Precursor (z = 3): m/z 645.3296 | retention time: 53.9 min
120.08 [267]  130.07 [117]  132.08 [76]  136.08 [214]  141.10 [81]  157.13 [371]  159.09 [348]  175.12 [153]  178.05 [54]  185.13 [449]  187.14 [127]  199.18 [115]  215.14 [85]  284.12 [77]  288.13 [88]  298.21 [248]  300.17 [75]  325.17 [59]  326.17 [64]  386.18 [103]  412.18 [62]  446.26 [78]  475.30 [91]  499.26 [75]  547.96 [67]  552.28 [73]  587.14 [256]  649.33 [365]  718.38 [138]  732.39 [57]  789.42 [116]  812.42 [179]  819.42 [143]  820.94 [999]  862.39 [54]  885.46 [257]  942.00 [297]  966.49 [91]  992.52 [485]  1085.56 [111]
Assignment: IAESEPVELFSSAQGIEK 0.90
Calculated monoisotopic mass: 1932.9680 Da | Error: -0.6 ppm | Intensity explained: 21% | Bonds covered: 5 of 17 | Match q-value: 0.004 | Neutral mass: 1932.967 Da | Order not shown by the fragments: I1-A2, E3-L9, S12-Q14, G15-K18
Peak annotations:
120.08,imm. F
157.13,a2
185.13,b2
326.17,int EPV
446.26,y4
732.39,y7
819.42,y8
966.49,y9
Likely interfering peptide: AILLWTLEPGERDALLANEATKR, charge 4, m/z 645.86; its peaks: y1 175.12, b3 298.21, y4 475.30, y6 718.38, y7 789.42

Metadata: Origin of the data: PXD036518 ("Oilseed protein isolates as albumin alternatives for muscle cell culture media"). Experimental condition: organism: Brassica napus; material: rapeseed protein isolate; extract: alkaline extraction, acid precipitation, soluble at pH 7.2, ultrafiltration 3 kDa. Protease used: trypsin. MS2 spectra: HCD, acquired on Orbitrap Exploris 480.